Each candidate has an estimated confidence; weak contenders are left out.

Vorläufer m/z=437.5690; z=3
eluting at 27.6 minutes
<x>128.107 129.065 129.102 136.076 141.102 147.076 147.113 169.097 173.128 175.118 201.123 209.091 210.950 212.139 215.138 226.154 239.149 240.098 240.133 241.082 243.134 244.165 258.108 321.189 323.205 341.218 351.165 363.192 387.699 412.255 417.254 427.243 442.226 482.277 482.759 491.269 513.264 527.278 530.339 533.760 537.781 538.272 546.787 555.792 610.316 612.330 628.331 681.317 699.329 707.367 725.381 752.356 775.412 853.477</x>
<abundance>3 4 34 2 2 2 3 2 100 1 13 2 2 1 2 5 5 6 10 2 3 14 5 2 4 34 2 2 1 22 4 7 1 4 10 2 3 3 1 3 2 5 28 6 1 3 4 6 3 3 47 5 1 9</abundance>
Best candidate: SLEQKPTDAPPK
Reliability: secure
Other candidates: none in contention
PTMs: none | Elemental formula: C57H95N15O20 | Error: -2.0 ppm | Share of listed intensity explained: 83% | Source protein: HLA class II histocompatibility antigen gamma chain (CD74, P04233) | Protein positions: 197-208 | Stretches of unproven order: none
Matched peaks: a2 = 173.128; y7 = 725.381; y3 = 341.218; y1-H2O = 129.102; y10-H2O(2+) = 546.787; y4 = 412.255; y2 = 244.165; b2 = 201.123; y9-NH3(2+) = 482.759; y8 = 853.477; y8(2+) = 427.243; internal-EQ-H2O = 240.098; y10(2+) = 555.792; internal-EQ = 258.108; y2-H2O = 226.154; y3-H2O = 323.205; y6 = 628.331; y5 = 527.278; y1 = 147.113; y7-H2O = 707.367; internal-LE = 243.134; y11(2+) = 612.330; internal-AP = 169.097; internal-LE-CO = 215.138; y7(2+) = 363.192; internal-AP-CO = 141.102; y9(2+) = 491.269; internal-KPTD = 442.226; y6-H2O = 610.316

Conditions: Source species: Homo sapiens. Fragmented using HCD.